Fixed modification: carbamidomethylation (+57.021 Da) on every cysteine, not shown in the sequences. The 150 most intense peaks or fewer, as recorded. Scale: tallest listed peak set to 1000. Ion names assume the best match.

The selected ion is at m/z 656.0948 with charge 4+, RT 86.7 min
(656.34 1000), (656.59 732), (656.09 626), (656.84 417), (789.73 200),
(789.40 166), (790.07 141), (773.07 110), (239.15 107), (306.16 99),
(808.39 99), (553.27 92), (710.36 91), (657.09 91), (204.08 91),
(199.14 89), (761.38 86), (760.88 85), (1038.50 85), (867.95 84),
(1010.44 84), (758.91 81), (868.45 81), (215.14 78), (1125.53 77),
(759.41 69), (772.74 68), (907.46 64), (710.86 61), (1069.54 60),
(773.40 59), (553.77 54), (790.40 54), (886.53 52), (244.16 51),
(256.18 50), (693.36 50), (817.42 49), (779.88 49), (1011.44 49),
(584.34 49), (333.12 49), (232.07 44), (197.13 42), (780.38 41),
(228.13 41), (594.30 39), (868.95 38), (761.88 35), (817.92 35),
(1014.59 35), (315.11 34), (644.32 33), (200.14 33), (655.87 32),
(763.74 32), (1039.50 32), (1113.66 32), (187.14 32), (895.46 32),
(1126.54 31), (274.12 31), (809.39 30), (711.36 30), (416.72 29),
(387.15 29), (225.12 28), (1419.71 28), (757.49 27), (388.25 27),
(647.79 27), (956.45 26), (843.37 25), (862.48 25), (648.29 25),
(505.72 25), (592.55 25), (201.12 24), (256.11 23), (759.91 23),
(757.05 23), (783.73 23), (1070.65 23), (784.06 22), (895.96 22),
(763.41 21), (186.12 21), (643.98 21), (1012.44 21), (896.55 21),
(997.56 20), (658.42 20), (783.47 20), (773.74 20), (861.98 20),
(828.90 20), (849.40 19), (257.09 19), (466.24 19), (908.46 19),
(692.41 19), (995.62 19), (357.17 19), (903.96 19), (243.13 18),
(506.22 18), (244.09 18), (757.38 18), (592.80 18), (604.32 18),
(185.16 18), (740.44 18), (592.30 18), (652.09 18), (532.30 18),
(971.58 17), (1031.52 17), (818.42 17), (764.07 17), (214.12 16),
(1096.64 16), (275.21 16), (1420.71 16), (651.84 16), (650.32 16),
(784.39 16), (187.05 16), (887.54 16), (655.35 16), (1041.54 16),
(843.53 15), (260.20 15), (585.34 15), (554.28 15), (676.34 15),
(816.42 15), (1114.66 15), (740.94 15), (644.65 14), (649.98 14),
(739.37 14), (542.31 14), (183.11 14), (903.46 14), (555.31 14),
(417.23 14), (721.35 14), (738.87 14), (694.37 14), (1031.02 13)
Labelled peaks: 239.15 b2-NH3; 256.18 b2; 306.16 y2; 357.17 LQD internal; 416.72 y6 2+; 417.23 y6 2+ M+1; 532.30 b9 2+; 553.27 y9 2+; 553.77 y9 2+ M+1; 554.28 y9 2+ M+2; 592.30 y20 4+; 592.55 y20 4+ M+1; 592.80 y20 4+ M+2; 643.98 y16 3+; 644.32 y16 3+ M+1; 644.65 y16 3+ M+2; 651.84 p-NH3 4+; 652.09 p-NH3 4+ M+1; 656.09 p 4+; 656.34 p 4+ M+1; 656.59 p 4+ M+2; 656.84 p 4+ M+3; 676.34 y5; 692.41 b6; 757.05 y19 3+; 757.38 y19 3+ M+1; 758.91 b13 2+; 759.41 b13 2+ M+1; 759.91 b13 2+ M+2; 772.74 b20 3+; 773.07 b20 3+ M+1; 773.40 b20 3+ M+2; 773.74 b20 3+ M+3; 779.88 y13 2+; 780.38 y13 2+ M+1; 789.40 y20 3+; 789.73 y20 3+ M+1; 790.07 y20 3+ M+2; 790.40 y20 3+ M+3; 816.42 b21 3+; 895.46 b16 2+; 895.96 b16 2+ M+1
Match: VRPPLEQSRPLQDSADRLQEMR, probability 0.90
Modifications: none
Theoretical neutral mass: 2620.3504 Da
Mass error: -0.1 ppm
Cleavages seen: 9 of 21
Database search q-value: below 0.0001
Species: Sparus aurata
Order taken from the database: V1-R2, P4-E6, Q7-R9, P10-D13, S14-D16, L18-E20

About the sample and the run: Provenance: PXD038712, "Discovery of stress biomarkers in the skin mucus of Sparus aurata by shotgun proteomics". This one is from Sparus aurata. Proteins were subjected to digestion with trypsin. Measurements were performed with Q Exactive as the instrument.